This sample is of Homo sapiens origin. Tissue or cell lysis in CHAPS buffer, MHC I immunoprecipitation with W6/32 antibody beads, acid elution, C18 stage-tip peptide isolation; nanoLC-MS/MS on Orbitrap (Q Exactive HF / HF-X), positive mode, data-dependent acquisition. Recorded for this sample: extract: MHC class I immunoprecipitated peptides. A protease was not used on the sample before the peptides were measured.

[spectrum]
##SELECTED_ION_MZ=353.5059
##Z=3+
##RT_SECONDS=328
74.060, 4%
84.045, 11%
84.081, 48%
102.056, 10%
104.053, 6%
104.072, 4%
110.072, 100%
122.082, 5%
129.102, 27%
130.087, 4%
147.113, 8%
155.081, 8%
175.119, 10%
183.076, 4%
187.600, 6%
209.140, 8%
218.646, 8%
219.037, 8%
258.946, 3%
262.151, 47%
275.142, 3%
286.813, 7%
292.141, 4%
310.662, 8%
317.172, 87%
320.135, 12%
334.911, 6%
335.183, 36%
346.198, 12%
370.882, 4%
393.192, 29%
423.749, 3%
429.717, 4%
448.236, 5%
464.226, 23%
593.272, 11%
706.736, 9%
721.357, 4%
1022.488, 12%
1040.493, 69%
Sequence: EAHKEAMSR 99%
Modifications: none | Formula: C42H71N15O15S | Theoretical neutral mass: 1057.4975 Da | Mass error: -1.5 ppm | Cleavages seen: 6 of 8 | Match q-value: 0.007 | Taxon: Homo sapiens | Measured neutral mass: 1057.496 Da
Peak assignments: {"imm E-H2O": 84.045, "imm K-NH3": 84.081, "a1": 102.056, "imm M": 104.053, "imm H": 110.072, "y1": 175.119, "b2-H2O": 183.076, "y2": 262.151, "y7+++": 286.813, "b3-H2O": 320.135, "y3": 393.192, "y7++": 429.717, "b4-H2O": 448.236, "y4": 464.226, "y5": 593.272}